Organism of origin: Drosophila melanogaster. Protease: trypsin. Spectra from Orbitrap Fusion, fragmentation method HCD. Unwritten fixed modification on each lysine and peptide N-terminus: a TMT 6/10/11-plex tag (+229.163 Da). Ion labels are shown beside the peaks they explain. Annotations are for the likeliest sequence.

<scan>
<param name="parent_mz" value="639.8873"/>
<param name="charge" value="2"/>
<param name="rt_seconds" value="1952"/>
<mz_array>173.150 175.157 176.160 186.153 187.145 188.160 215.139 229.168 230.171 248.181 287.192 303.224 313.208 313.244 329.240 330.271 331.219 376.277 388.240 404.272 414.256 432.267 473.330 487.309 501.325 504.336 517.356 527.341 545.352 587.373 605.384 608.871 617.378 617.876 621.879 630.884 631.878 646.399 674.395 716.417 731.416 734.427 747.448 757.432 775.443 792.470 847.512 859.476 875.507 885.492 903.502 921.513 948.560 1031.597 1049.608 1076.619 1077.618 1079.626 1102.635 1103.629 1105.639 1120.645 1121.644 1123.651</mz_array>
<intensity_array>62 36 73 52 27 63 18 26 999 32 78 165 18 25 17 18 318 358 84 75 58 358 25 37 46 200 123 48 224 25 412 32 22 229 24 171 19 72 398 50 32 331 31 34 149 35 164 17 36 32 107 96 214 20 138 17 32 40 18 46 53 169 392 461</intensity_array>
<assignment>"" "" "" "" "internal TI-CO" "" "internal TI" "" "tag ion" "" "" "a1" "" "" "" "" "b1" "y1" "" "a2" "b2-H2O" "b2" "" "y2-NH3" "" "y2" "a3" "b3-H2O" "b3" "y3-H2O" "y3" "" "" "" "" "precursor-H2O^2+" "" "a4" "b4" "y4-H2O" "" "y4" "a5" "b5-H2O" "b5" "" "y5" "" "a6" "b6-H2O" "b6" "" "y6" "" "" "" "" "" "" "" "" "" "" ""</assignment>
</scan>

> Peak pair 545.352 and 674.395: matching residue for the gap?
The gap is 129.043, which matches glutamate (E), residue mass 129.043.

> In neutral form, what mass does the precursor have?
That works out to 1277.760 Da: (m/z − 1.00728) × 2.

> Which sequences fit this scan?
TTIETQK
ID confidence: confident
Competing matches: none

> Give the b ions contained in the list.
b1, b2, b3, b4, b5 and b6.